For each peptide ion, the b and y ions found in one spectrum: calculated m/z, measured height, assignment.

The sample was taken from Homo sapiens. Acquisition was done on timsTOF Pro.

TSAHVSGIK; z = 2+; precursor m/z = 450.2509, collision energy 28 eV
260.197 647 y2
317.218 611 y3
397.183 660 b4
404.250 679 y4
496.251 401 b5
503.319 530 y5
583.283 389 b6
640.305 462 b7
640.378 604 y6
711.415 561 y7
753.389 574 b8
798.447 999 y8

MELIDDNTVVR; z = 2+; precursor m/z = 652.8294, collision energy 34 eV
261.090 283 b2
373.256 207 y3
374.174 593 b3
474.303 219 y4
487.258 93 b4
588.346 205 y5
602.285 164 b5
703.373 304 y6
818.400 999 y7
931.484 923 y8
1044.568 380 y9
1130.540 137 b10
1173.611 245 y10

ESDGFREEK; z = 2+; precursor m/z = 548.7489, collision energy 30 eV
332.109 639 b3
561.299 595 y4
692.300 411 b6
708.367 602 y5
765.389 999 y6
880.416 632 y7
967.448 573 y8

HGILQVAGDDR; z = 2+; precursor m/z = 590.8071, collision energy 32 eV
290.146 724 y2
308.172 417 b3
421.256 637 b4
462.194 325 y4
533.231 738 y5
549.314 926 b5
632.300 522 y6
648.383 385 b6
719.420 426 b7
760.358 999 y7
776.441 156 b8
873.442 889 y8
891.468 170 b9
986.527 325 y9
1006.495 495 b10
1043.548 408 y10

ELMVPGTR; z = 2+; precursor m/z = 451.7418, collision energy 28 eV
243.134 466 b2
333.188 481 y3
374.174 999 b3
430.241 410 y4
529.309 359 y5
660.350 809 y6

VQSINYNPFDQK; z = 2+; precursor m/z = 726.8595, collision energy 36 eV
315.166 884 b3
390.198 833 y3
634.320 791 y5
748.362 759 y6
819.400 833 b7
911.426 541 y7
916.452 458 b8
1025.469 999 y8
1063.521 375 b9
1225.585 593 y10

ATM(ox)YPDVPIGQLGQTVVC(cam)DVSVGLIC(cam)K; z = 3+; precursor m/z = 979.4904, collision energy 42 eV
307.143 323 y2
320.127 380 b3
420.228 289 y3
483.191 211 b4
533.312 153 y4
575.783 231 y10^2
580.244 200 b5
590.333 241 y5
625.318 340 y11^2
674.852 279 y12^2
689.401 282 y6
695.271 146 b6
725.376 289 y13^2
776.433 296 y7
789.405 340 y14^2
794.339 999 b7
875.502 65 y8
966.998 302 y18^2
990.529 166 y9
1004.476 462 b9
1061.497 170 b10
1072.066 367 y20^2
1150.559 364 y10
1189.556 248 b11
1227.640 296 y23^2
1249.628 469 y11
1302.640 235 b12
1348.696 150 y12
1487.720 34 b14
1634.824 34 y15

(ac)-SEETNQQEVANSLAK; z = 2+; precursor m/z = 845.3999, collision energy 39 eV
388.135 202 b3
418.266 353 y4
489.183 195 b4
532.309 999 y5
603.226 88 b5
859.343 45 b7
1087.574 256 y10
1158.491 184 b10
1201.617 111 y11
1543.687 82 b14